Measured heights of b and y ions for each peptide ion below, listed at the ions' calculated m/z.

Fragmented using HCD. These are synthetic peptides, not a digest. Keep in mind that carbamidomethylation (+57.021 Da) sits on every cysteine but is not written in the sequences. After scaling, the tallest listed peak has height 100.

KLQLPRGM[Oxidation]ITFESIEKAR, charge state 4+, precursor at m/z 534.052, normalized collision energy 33
175.119;67% [y1]
187.629;4% [y3²⁺]
242.186;13% [b2]
246.156;24% [y2]
252.150;4% [y4²⁺]
308.692;18% [y5²⁺]
352.208;42% [y6²⁺]
370.245;4% [b3]
374.251;44% [y3]
385.562;9% [b10³⁺]
416.730;9% [y7²⁺]
470.773;9% [b8²⁺]
483.329;4% [b4]
490.264;11% [y8²⁺]
503.294;100% [y4]
506.610;2% [b13³⁺]
527.315;11% [b9²⁺]
540.788;11% [y9²⁺]
550.959;9% [y14³⁺]
577.839;22% [b10²⁺]
588.654;7% [y15³⁺]
597.330;2% [y10²⁺]
616.378;24% [y5]
631.340;20% [y16³⁺]
651.374;18% [b11²⁺]
669.035;16% [y17³⁺]
703.410;42% [y6]
715.895;27% [b12²⁺]
759.411;18% [b13²⁺]
825.935;13% [y14²⁺]
832.452;16% [y7]
882.477;7% [y15²⁺]
946.507;4% [y16²⁺]
979.521;9% [y8]

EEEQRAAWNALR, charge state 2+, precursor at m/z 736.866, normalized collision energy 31
175.119;61% [y1]
259.092;7% [b2]
288.203;7% [y2]
359.240;7% [y3]
372.170;3% [b6²⁺]
388.135;3% [b3]
473.283;10% [y4]
479.272;3% [y8²⁺]
543.302;100% [y9²⁺]
557.749;6% [b9²⁺]
593.268;12% [b10²⁺]
607.823;61% [y10²⁺]
659.362;17% [y5]
672.344;57% [y11²⁺]
730.399;26% [y6]
743.332;4% [b6]
801.437;32% [y7]
814.369;7% [b7]
1000.448;9% [b8]
1114.491;9% [b9]
1185.528;14% [b10]
1298.612;20% [b11]

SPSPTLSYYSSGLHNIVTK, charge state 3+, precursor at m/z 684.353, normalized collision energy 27
147.113;10% [y1]
185.092;54% [b2]
248.160;16% [y2]
272.124;29% [b3]
347.229;9% [y3]
356.211;6% [y6²⁺]
369.177;3% [b4]
441.264;3% [y8²⁺]
484.780;7% [y9²⁺]
528.296;7% [y10²⁺]
574.356;6% [y5]
583.309;7% [b6]
609.828;9% [y11²⁺]
670.341;3% [b7]
691.359;16% [y12²⁺]
711.415;13% [y6]
734.875;31% [y13²⁺]
739.352;3% [b14²⁺]
791.417;23% [y14²⁺]
796.373;4% [b15²⁺]
824.499;1% [y7]
841.941;17% [y15²⁺]
852.915;4% [b16²⁺]
890.467;100% [y16²⁺]
902.449;4% [b17²⁺]
933.983;53% [y17²⁺]
952.973;3% [b18²⁺]
968.552;7% [y9]
982.510;4% [y18²⁺]
1055.584;10% [y10]
1218.648;9% [y11]
1381.711;3% [y12]
1468.743;4% [y13]

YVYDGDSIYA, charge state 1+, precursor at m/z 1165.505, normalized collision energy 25
253.118;7% [y2]
263.139;23% [b2]
366.202;4% [y3]
426.202;15% [b3]
541.229;29% [b4]
598.251;9% [b5]
625.283;4% [y6]
713.278;56% [b6]
740.310;5% [y7]
800.310;75% [b7]
903.373;27% [y8]
913.394;100% [b8]
1076.457;39% [b9]

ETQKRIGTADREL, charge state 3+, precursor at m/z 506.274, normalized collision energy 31
231.098;7% [b2]
417.246;15% [y3]
515.786;44% [y9²⁺]
532.273;11% [y4]
550.788;4% [b10²⁺]
579.833;74% [y10²⁺]
603.310;22% [y5]
643.862;100% [y11²⁺]
694.386;26% [y12²⁺]
704.357;19% [y6]
761.379;26% [y7]
874.463;11% [y8]

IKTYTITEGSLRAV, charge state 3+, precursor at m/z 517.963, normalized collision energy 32
118.086;3% [y1]
189.123;3% [y2]
242.186;6% [b2]
273.174;3% [y5²⁺]
343.234;3% [b3]
345.224;11% [y3]
411.242;3% [b7²⁺]
416.730;3% [y8²⁺]
458.309;14% [y4]
506.297;2% [b4]
545.341;20% [y5]
602.362;100% [y6]
607.345;15% [b5]
719.899;2% [y13²⁺]
720.429;11% [b6]
731.405;47% [y7]
821.477;3% [b7]
832.452;35% [y8]
945.536;1% [y9]

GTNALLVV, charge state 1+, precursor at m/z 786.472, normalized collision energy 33
217.155;8% [y2]
273.119;39% [b3]
344.156;100% [b4]
457.241;74% [b5]
570.325;41% [b6]
669.393;10% [b7]

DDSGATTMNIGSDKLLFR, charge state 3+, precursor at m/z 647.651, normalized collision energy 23
231.061;20% [b2]
318.093;7% [b3]
375.115;4% [b4]
446.152;12% [b5]
468.269;3% [y8²⁺]
547.199;3% [b6]
581.833;4% [y10²⁺]
647.353;100% [y11²⁺]
697.877;28% [y12²⁺]
748.401;63% [y13²⁺]
783.919;21% [y14²⁺]
812.430;45% [y15²⁺]
855.946;40% [y16²⁺]
935.531;3% [y8]

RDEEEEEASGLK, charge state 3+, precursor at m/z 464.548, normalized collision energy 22
147.113;10% [y1]
202.629;2% [y4²⁺]
238.147;4% [y5²⁺]
260.197;3% [y2]
265.614;2% [b4²⁺]
272.135;21% [b2]
302.669;3% [y6²⁺]
317.218;19% [y3]
330.135;10% [b5²⁺]
367.190;5% [y7²⁺]
394.656;9% [b6²⁺]
401.178;36% [b3]
404.250;51% [y4]
431.711;3% [y8²⁺]
459.178;8% [b7²⁺]
475.287;86% [y5]
494.696;3% [b8²⁺]
530.221;100% [b4]
538.212;2% [b9²⁺]
604.330;89% [y6]
659.263;90% [b5]
733.373;50% [y7]
788.306;40% [b6]
862.415;8% [y8]
917.348;13% [b7]
1132.439;2% [b10]

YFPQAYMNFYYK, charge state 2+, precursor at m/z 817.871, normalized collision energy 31
147.113;15% [y1]
310.176;19% [y2]
311.139;10% [b2]
473.239;16% [y3]
620.308;11% [y4]
662.805;100% [y10²⁺]
734.351;16% [y5]
736.339;6% [y11²⁺]
865.391;19% [y6]
1015.434;6% [b8]
1028.455;30% [y7]
1099.492;77% [y8]
1227.550;18% [y9]
1324.603;39% [y10]

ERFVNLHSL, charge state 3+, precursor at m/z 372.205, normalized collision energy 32
110.071;83% [immonium H]
132.102;13% [y1]
219.134;7% [y2]
286.151;100% [b2]
356.193;45% [y3]
433.219;71% [b3]
469.277;8% [y4]
532.288;19% [b4]
583.320;15% [y5]
646.331;7% [b5]

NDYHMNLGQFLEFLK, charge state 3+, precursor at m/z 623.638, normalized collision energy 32
147.113;31% [y1]
230.077;15% [b2]
260.197;28% [y2]
325.200;5% [y5²⁺]
388.145;10% [b6²⁺]
393.140;4% [b3]
398.734;5% [y6²⁺]
407.265;45% [y3]
444.687;9% [b7²⁺]
473.198;8% [b8²⁺]
491.274;1% [y8²⁺]
530.199;22% [b4]
536.308;59% [y4]
610.761;3% [b10²⁺]
649.392;76% [y5]
661.240;24% [b5]
738.887;4% [y12²⁺]
775.283;64% [b6]
796.460;100% [y6]
820.419;3% [y13²⁺]
877.932;3% [y14²⁺]
888.367;20% [b7]
924.519;20% [y7]
945.388;28% [b8]
981.540;31% [y8]
1073.447;18% [b9]
1094.625;2% [y9]
1208.667;4% [y10]
1220.515;4% [b10]
1339.708;3% [y11]

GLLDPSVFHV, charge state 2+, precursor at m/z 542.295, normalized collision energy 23
171.113;30% [b2]
255.145;4% [y2]
284.197;21% [b3]
343.187;34% [y6²⁺]
399.224;29% [b4]
400.701;4% [y7²⁺]
402.214;5% [y3]
457.243;10% [y8²⁺]
496.277;1% [b5]
501.282;1% [y4]
588.314;3% [y5]
685.367;100% [y6]
800.394;53% [y7]
913.478;31% [y8]

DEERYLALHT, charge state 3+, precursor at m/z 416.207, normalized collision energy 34
120.066;14% [y1]
221.126;5% [y4²⁺]
245.077;24% [b2]
257.124;100% [y2]
265.614;8% [b4²⁺]
277.668;2% [y5²⁺]
370.208;17% [y3]
374.119;1% [b3]
437.251;8% [y7²⁺]
441.246;49% [y4]
501.772;25% [y8²⁺]
530.221;29% [b4]
554.330;6% [y5]
566.293;4% [y9²⁺]
693.284;13% [b5]
717.393;1% [y6]
806.368;1% [b6]
877.405;1% [b7]